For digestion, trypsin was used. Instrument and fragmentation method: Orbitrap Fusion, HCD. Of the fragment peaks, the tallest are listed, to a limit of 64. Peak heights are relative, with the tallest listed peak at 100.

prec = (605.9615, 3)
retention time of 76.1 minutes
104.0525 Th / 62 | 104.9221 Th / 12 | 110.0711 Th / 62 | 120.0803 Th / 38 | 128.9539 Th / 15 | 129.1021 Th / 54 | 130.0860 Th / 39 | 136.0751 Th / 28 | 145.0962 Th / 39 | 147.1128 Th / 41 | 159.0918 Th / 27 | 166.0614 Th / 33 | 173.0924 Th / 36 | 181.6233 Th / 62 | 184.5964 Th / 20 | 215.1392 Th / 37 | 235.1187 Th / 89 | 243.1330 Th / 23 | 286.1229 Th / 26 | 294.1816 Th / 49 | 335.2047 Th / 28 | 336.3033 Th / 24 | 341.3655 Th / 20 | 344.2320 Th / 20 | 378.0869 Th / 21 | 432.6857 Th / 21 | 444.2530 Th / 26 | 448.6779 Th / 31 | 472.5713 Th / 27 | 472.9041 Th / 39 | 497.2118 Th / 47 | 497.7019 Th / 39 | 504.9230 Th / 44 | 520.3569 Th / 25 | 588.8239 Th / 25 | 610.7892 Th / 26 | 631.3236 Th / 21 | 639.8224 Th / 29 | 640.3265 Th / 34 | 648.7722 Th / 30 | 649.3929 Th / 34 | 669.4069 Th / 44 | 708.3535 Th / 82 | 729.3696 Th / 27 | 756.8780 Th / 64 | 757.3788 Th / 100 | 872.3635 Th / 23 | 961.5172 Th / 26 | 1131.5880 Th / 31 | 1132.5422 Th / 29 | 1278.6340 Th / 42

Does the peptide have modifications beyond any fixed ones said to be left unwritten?
None.

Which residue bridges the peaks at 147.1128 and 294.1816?
The match is phenylalanine (F): gap 147.0688, residue mass 147.0684.

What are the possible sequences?
ATMPHFDETHEILFK
Certainty: 99%
Also possible: none

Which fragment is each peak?
imm M (104.0525), imm H (110.0711), imm F (120.0803), y1-H2O (129.1021), y1-NH3 (130.0860), a2 (145.0962), y1 (147.1128), b2 (173.0924), int(EI-CO) (215.1392), int(PH) (235.1187), int(EI) (243.1330), b3-H2O (286.1229), y2 (294.1816), y7²⁺ (444.2530), int(PHFD) (497.2118), y12³⁺ (504.9230), y10²⁺ (639.8224), y10²⁺ 13C (640.3265), b11²⁺ (648.7722), y5 (649.3929), y11²⁺ (708.3535), y12²⁺ (756.8780), y12²⁺ 13C (757.3788), y10 (1278.6340)